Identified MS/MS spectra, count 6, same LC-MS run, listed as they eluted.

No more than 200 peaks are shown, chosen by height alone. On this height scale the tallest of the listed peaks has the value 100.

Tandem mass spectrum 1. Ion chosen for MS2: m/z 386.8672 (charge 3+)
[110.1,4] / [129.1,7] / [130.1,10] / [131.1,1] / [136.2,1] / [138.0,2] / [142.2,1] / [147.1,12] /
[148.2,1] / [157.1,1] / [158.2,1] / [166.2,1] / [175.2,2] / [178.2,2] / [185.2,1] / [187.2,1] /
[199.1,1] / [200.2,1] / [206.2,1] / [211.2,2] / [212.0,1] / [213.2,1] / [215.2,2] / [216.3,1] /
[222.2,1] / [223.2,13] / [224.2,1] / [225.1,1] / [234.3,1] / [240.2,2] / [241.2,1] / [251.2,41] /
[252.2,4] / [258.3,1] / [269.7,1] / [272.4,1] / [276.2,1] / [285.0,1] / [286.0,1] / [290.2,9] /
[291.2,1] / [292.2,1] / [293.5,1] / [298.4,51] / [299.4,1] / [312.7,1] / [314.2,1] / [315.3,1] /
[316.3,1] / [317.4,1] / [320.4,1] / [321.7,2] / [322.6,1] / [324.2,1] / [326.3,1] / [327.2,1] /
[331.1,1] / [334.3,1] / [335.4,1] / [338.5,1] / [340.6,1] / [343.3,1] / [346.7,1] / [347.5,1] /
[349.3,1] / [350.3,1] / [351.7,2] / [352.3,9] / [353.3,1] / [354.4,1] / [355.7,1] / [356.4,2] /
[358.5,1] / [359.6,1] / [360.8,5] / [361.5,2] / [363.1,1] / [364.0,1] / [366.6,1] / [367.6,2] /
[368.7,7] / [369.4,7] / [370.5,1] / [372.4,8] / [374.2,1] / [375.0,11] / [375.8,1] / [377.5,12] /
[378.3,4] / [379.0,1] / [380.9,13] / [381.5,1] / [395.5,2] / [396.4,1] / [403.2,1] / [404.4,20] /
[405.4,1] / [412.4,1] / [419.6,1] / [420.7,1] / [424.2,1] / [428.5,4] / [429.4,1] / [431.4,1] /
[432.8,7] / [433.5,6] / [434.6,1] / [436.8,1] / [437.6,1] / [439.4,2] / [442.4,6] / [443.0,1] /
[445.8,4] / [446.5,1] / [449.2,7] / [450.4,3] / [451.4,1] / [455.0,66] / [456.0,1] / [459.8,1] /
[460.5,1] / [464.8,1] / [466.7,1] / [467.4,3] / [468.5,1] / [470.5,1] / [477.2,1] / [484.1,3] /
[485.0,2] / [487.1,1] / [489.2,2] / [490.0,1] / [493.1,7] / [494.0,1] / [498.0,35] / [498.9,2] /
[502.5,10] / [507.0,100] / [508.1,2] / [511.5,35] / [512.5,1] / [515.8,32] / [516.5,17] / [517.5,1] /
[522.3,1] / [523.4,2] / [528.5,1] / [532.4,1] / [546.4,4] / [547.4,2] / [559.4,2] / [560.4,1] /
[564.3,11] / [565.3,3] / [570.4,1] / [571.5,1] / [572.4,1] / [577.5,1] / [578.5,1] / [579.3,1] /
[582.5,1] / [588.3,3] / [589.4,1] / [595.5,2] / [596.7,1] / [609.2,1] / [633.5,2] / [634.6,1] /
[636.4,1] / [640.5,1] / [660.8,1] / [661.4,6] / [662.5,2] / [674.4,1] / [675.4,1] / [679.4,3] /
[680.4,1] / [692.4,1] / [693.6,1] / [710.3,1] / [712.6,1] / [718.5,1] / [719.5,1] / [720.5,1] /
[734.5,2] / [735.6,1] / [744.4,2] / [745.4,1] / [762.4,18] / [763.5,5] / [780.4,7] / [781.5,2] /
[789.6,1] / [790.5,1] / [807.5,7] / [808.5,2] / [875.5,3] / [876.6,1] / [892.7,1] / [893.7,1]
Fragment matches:
147.1: y1 +K
595.5: y4 +RYE
298.4: y4(2+)
807.5: y6 +PD
404.4: y6(2+)
455.0: y7(2+) +T
511.5: y8(2+) +L
251.2: b2 +HL
352.3: b3 +T
449.2: b4 +P
564.3: b5 +D
360.8: b6(2+) +R
442.4: b7(2+) +Y
507.0: b8(2+) +E
130.1: y1-NH3
502.5: y8-H2O(2+)
498.0: b8-H2O(2+)
223.2: a2
380.9: p-H2O(3+)
353.3: b3 13C
450.4: b4 13C
565.3: b5 13C
808.5: y6 13C
Call: HLTPDRYEK
Confidence: secure

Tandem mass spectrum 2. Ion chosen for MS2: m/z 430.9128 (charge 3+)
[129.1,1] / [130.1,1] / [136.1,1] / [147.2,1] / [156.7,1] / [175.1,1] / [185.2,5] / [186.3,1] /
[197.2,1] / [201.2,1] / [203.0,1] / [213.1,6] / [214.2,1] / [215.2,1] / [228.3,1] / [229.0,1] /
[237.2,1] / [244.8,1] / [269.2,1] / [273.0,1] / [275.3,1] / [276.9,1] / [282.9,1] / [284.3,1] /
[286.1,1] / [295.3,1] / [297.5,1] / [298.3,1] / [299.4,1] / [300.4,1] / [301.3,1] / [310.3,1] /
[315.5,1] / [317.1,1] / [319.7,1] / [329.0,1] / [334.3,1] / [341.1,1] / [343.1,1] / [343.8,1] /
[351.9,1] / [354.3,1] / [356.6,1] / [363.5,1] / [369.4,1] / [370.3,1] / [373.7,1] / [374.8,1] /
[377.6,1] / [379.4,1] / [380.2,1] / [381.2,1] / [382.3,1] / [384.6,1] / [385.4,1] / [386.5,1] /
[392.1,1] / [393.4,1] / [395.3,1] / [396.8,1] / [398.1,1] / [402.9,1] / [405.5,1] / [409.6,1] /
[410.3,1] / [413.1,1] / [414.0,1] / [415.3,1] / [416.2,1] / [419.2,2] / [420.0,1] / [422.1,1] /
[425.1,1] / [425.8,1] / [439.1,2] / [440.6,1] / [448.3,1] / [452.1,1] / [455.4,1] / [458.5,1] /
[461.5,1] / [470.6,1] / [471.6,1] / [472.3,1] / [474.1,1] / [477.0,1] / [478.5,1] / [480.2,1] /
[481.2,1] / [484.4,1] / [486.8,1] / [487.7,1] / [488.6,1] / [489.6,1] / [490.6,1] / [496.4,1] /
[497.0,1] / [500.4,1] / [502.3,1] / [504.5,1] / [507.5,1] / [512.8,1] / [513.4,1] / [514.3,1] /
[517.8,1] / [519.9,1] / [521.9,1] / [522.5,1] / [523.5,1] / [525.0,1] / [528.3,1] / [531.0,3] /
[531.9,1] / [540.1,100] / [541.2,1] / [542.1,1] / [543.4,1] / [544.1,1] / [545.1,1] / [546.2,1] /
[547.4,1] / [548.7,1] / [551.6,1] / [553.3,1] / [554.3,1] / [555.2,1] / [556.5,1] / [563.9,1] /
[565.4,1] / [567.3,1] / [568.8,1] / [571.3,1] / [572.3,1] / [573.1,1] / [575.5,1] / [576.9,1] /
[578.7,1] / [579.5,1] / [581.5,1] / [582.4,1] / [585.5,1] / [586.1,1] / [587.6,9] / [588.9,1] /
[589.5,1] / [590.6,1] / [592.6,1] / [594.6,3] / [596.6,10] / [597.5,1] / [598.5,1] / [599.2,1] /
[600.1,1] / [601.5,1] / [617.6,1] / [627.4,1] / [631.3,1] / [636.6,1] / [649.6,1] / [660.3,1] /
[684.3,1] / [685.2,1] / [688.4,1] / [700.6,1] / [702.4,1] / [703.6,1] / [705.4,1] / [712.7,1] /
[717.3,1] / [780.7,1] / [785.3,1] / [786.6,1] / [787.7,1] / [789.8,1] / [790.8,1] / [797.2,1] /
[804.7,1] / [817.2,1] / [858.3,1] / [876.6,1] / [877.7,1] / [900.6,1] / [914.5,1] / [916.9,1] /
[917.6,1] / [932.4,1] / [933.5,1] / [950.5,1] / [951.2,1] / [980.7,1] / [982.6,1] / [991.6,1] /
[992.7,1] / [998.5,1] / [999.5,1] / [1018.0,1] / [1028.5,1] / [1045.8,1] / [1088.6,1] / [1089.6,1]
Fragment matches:
540.1: y10(2+)
596.6: y11(2+) +L
213.1: b2 +VL
531.0: y10-H2O(2+)
587.6: y11-H2O(2+)
185.2: a2
Call: VLSDSSLTNVKK
Confidence: probable

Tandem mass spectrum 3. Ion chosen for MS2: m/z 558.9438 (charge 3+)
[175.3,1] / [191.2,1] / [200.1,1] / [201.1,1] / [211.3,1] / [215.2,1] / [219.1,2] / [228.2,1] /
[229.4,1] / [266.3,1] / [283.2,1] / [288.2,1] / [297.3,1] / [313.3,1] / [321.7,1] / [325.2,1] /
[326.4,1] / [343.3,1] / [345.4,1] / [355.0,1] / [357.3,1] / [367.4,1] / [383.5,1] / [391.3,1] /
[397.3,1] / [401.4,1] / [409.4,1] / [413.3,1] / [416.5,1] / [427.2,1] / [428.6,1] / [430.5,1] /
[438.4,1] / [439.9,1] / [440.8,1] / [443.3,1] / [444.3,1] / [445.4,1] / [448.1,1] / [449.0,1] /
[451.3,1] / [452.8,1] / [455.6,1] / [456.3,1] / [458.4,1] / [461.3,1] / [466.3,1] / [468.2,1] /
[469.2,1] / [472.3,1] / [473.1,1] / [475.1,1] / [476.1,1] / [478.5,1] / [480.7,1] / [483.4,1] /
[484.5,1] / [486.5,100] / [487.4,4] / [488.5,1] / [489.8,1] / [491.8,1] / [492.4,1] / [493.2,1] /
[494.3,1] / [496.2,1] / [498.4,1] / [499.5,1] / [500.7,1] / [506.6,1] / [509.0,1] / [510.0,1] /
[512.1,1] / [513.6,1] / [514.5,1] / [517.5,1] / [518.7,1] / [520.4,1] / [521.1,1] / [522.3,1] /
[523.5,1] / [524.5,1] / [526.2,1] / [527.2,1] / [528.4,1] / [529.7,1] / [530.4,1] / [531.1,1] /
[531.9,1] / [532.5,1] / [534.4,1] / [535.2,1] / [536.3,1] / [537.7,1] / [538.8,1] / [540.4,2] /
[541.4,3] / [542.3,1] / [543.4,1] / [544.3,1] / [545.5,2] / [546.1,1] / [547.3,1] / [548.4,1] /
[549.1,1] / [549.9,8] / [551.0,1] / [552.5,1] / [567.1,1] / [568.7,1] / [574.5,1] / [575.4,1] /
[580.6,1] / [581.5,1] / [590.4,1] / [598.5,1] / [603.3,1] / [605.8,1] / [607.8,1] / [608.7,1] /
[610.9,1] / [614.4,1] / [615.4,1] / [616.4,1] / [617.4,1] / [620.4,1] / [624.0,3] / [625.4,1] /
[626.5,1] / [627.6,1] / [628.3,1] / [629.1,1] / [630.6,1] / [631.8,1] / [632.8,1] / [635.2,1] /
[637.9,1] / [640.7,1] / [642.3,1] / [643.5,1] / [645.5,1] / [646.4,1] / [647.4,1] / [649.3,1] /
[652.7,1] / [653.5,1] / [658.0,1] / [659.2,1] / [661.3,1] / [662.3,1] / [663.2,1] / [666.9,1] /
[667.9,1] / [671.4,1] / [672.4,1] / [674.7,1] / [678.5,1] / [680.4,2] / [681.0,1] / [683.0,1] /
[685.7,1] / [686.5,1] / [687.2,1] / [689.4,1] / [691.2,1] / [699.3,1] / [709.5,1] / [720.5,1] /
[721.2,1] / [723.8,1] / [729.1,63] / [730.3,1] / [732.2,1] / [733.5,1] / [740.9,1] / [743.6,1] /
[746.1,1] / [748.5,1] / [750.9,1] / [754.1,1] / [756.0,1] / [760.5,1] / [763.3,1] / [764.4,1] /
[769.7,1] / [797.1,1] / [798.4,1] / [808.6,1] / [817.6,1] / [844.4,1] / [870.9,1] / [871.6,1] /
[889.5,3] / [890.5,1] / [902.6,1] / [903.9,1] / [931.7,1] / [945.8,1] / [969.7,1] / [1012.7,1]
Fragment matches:
624.0: y10(2+)
729.1: y12(2+) +PI
219.1: b2 +FA
486.5: y12(3+) or b9(2+)
Call: FAPINVENSEENRR
Confidence: probable

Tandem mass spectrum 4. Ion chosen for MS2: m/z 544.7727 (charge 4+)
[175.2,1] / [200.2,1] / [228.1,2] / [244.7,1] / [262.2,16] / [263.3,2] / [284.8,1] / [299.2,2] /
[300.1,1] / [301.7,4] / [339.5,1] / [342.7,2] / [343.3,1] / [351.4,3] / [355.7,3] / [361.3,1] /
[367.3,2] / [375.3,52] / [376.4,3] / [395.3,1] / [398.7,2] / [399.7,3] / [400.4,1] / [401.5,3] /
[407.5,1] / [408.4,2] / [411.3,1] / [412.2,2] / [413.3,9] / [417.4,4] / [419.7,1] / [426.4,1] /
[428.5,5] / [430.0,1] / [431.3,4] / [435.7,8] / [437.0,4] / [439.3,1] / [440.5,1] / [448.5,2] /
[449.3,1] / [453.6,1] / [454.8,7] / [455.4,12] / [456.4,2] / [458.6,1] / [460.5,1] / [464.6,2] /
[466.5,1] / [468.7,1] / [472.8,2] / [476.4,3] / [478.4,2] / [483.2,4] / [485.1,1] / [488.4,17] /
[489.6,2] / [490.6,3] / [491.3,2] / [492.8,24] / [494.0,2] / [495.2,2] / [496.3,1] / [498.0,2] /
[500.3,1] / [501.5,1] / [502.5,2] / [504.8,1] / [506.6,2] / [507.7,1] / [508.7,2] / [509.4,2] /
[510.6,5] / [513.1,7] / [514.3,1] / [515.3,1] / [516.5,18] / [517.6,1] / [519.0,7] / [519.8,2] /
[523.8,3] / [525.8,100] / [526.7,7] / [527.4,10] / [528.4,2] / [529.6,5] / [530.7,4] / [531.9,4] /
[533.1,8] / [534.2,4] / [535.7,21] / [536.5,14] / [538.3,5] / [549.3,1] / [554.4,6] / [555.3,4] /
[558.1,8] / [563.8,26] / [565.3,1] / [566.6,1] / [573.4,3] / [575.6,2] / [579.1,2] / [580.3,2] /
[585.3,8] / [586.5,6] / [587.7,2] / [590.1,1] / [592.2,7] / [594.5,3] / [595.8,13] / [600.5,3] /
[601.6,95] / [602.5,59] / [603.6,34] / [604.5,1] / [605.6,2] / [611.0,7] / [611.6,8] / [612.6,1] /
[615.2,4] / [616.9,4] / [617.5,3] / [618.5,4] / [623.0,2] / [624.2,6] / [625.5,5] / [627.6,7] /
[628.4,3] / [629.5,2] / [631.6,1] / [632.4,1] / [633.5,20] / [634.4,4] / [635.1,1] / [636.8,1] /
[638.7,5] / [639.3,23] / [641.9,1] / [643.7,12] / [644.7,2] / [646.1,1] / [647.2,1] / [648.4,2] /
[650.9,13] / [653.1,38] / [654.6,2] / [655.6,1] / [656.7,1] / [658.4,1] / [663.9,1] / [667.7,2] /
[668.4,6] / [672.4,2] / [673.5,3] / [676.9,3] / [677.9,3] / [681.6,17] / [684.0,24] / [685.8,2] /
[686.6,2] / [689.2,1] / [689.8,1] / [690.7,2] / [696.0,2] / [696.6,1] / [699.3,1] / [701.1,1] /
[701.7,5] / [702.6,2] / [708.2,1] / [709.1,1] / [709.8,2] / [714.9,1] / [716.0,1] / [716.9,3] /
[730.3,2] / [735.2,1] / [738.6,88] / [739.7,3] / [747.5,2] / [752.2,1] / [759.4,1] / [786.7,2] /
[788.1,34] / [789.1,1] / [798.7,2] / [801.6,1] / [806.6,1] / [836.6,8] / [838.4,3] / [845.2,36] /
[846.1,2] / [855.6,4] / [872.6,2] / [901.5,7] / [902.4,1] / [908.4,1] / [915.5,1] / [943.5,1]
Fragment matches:
262.2: y2 +SR
375.3: y3 +L
488.4: y4 +I
872.6: y8
653.1: b12(2+)
681.6: b13(2+) +G
738.6: b14(2+) +N
492.8: b14(3+)
788.1: b15(2+) +V
525.8: b15(3+)
845.2: b16(2+) +N
563.8: b16(3+)
601.6: b17(3+) +I
639.3: b18(3+) +L
376.4: y3 13C
489.6: y4 13C
Call: MVGHKPHGDDMVGNVNILSR
Confidence: probable

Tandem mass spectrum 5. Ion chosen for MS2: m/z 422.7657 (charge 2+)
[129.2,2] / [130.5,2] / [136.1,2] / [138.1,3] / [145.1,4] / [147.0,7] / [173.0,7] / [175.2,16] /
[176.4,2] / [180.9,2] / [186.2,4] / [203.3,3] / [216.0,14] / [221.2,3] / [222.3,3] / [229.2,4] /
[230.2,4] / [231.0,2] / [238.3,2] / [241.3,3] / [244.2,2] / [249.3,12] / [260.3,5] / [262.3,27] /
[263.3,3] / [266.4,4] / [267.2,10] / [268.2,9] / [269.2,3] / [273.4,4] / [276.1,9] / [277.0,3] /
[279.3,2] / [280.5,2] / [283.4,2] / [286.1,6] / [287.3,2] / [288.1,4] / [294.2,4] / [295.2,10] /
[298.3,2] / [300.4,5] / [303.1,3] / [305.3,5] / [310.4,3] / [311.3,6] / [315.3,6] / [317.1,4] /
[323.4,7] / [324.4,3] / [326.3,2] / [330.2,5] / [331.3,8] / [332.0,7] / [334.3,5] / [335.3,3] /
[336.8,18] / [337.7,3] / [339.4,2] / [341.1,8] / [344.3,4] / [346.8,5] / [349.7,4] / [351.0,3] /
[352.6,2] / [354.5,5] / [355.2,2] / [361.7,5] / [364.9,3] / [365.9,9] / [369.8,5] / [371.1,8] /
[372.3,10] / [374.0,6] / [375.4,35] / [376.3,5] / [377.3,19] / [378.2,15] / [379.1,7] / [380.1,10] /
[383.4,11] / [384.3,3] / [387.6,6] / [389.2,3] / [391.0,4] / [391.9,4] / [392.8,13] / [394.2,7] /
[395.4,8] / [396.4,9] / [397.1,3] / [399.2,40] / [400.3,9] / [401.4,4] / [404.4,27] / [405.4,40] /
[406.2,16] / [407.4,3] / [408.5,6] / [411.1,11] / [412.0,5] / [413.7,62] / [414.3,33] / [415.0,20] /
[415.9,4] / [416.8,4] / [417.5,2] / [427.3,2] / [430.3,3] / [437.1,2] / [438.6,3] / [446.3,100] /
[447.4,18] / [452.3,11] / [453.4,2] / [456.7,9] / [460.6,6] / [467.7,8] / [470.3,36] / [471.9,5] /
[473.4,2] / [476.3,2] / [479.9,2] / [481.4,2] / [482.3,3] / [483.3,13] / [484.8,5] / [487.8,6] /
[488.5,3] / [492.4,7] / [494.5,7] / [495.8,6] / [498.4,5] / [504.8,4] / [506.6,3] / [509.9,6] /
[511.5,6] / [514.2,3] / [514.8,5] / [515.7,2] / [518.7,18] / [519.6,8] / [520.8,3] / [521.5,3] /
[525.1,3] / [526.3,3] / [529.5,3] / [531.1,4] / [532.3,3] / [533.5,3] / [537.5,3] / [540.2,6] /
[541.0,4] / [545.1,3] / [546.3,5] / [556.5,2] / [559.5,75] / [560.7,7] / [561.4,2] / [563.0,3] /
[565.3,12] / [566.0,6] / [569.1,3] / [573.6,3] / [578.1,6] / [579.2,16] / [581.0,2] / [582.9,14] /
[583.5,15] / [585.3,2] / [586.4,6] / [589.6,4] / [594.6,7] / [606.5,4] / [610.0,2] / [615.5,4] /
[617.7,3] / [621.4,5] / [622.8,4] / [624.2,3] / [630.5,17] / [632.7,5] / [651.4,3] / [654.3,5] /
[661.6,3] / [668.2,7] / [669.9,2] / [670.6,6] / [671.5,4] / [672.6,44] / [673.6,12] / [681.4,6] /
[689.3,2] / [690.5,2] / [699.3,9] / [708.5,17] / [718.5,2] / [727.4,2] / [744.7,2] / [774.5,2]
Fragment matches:
175.2: y1 +R
262.3: y2 +S
375.4: y3 +L
446.3: y4 +A
559.5: y5 +L
672.6: y6 +I
336.8: y6(2+)
399.2: b4
470.3: b5 +A
583.5: b6 +L
413.7: p-H2O(2+)
376.3: y3 13C
400.3: b4 13C
447.4: y4 13C
560.7: y5 13C
673.6: y6 13C
Call: ATILALSR
Confidence: secure

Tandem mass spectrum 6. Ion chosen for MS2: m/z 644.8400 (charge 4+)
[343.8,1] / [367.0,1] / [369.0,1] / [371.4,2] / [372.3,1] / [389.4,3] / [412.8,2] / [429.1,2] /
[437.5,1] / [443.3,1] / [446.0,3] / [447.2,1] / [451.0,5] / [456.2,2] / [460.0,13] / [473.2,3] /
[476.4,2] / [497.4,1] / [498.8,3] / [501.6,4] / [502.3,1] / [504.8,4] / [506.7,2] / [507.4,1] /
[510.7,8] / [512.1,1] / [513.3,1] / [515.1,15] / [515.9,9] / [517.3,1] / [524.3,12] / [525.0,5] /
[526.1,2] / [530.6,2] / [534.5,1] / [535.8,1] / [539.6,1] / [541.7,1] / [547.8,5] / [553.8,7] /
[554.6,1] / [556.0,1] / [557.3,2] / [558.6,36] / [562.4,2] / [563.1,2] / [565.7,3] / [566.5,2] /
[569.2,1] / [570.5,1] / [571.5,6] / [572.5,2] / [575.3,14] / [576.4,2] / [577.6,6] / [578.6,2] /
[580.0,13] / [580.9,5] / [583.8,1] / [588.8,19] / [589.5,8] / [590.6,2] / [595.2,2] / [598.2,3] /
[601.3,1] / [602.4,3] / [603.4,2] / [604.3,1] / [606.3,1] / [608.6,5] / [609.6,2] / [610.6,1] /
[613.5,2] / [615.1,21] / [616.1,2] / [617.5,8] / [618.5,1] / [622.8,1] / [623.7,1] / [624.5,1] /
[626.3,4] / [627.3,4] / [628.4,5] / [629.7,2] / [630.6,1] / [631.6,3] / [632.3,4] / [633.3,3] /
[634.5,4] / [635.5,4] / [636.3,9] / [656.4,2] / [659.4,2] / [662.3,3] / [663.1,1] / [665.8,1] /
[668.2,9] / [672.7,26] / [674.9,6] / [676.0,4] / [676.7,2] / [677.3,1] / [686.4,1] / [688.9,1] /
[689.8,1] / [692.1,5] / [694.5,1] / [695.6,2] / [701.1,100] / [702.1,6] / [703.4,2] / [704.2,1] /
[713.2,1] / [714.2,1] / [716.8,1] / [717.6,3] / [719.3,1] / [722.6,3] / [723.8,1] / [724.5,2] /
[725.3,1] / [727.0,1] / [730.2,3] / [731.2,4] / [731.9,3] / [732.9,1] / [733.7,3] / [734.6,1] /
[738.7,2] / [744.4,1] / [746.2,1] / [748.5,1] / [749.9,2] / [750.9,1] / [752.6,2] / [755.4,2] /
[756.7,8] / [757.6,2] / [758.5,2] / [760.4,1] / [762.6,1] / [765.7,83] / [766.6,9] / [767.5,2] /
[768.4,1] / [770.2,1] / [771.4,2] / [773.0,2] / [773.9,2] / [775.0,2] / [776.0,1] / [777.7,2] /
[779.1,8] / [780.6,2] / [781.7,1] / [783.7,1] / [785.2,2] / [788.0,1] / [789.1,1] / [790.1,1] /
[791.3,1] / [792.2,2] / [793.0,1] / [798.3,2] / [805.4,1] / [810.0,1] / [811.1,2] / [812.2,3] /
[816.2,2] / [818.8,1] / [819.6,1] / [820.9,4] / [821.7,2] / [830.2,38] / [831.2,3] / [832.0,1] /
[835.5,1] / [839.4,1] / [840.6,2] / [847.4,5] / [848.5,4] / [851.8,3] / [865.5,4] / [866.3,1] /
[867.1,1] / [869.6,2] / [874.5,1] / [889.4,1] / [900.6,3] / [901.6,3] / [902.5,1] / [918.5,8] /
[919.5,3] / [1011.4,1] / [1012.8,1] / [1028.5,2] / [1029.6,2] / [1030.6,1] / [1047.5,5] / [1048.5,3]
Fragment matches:
1028.5: y9
558.6: y10(2+) +S
615.1: y11(2+) +L
672.7: y12(2+) +D
765.7: y14(2+) +EG
830.2: y15(2+) +E
668.2: y19(3+)
389.4: b3 +KLF
476.4: b4 +S
575.3: b5 +V
847.4: b8 +TGN
918.5: b9 +A
460.0: b9(2+)
1047.5: b10 +E
524.3: b10(2+)
588.8: b11(2+) +E
617.5: b12(2+) +G
580.0: b11-H2O(2+)
701.1: y13(2+) or y20(3+)
576.4: b5 13C
919.5: b9 13C
1029.6: y9 13C
1048.5: b10 13C
Call: KLFSVTGNAEEGDLSPELAAIMKR
Confidence: secure

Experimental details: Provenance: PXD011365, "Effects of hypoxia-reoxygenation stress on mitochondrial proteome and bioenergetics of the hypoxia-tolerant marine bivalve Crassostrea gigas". Source species: Magallana gigas. Sample details: material: gill mitochondria. Protease: trypsin. Acquired with CID fragmentation. The fragment scans are low resolution (about ±0.5 m/z).